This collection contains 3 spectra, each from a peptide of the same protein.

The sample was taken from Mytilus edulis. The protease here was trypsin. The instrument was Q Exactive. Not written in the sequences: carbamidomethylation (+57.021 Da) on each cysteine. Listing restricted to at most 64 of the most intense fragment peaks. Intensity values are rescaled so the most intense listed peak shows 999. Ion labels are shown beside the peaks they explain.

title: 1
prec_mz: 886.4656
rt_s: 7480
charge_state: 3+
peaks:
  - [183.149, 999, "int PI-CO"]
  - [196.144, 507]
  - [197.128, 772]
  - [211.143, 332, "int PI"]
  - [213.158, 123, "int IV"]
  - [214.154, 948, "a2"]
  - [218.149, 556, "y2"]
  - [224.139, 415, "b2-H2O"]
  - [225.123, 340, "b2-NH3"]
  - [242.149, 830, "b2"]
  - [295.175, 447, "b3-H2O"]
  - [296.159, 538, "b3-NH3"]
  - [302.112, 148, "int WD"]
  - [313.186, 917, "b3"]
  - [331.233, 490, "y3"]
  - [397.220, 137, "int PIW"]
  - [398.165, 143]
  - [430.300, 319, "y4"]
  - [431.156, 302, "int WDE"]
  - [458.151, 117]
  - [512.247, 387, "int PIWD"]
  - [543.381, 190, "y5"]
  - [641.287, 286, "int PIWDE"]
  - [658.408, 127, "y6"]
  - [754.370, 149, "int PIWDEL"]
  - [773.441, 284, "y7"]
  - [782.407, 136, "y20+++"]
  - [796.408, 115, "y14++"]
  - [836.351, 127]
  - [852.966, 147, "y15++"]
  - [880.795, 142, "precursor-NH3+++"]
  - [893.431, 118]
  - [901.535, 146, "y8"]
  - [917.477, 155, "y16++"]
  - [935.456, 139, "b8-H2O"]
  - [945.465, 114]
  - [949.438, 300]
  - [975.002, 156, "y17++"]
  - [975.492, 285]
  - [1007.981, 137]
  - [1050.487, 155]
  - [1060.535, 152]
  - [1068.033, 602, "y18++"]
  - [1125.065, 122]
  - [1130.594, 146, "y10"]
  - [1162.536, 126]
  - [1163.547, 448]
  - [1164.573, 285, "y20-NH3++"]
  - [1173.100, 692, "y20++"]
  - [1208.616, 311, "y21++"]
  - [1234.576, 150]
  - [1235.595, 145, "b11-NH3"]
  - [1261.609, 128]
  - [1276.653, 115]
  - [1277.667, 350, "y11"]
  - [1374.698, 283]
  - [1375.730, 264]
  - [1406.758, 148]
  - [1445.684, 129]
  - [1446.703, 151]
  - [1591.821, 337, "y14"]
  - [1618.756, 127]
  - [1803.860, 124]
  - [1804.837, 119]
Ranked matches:
1) QLAPIWDELGEKFNDKDDIVIAK: 99%

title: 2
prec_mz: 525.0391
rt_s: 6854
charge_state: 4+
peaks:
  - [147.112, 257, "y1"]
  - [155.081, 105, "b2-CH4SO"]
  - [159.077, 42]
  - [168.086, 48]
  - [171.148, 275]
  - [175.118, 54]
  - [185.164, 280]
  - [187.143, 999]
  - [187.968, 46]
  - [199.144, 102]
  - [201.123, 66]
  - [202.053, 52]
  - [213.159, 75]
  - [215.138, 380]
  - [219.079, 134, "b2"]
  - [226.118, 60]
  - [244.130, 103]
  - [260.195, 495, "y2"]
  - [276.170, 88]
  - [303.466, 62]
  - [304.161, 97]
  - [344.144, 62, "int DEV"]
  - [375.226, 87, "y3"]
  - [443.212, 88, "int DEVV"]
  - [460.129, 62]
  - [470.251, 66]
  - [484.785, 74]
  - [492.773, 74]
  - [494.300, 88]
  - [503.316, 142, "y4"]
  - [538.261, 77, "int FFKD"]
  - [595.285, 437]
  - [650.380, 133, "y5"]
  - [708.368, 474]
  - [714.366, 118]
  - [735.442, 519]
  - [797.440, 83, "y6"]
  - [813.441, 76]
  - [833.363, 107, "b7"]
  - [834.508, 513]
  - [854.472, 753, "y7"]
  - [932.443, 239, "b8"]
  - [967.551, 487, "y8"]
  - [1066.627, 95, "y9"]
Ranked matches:
1) AM(+15.99)IEKDEVVVIGFFKDLK: 99%

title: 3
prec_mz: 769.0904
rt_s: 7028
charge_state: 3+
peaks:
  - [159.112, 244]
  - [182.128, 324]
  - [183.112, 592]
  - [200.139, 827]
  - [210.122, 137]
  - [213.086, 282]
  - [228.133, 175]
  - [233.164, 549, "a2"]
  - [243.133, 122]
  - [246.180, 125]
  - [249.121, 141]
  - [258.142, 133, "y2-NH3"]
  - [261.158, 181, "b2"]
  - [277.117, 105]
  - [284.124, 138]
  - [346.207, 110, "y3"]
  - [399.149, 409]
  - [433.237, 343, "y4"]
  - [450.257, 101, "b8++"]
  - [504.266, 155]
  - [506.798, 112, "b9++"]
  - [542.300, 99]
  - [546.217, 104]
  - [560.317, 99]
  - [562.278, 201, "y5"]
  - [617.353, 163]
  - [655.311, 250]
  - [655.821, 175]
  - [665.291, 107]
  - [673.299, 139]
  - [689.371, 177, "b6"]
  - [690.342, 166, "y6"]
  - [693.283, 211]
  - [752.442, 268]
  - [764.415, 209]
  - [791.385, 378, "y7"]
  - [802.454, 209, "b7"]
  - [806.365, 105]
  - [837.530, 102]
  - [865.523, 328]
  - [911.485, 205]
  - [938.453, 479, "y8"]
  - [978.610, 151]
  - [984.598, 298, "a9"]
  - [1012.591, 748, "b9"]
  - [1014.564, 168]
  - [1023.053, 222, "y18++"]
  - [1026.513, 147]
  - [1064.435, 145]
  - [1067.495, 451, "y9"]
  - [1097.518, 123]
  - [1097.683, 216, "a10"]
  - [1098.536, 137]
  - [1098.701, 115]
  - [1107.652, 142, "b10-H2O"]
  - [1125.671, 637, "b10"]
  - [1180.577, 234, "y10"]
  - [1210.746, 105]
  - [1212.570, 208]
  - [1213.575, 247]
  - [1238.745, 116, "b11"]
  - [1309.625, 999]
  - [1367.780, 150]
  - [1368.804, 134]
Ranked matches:
1) FISANRLPLIIEFTQESAQK: 99%

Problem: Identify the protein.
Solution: Protein disulfide-isomerase (MEDL_49254, A0A8S3TYR7).

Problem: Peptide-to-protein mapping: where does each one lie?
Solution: AMIEKDEVVVIGFFKDLK (144-161), FISANRLPLIIEFTQESAQK (224-243), QLAPIWDELGEKFNDKDDIVIAK (398-420).

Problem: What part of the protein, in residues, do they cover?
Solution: 61 of 497 residues covered (12%).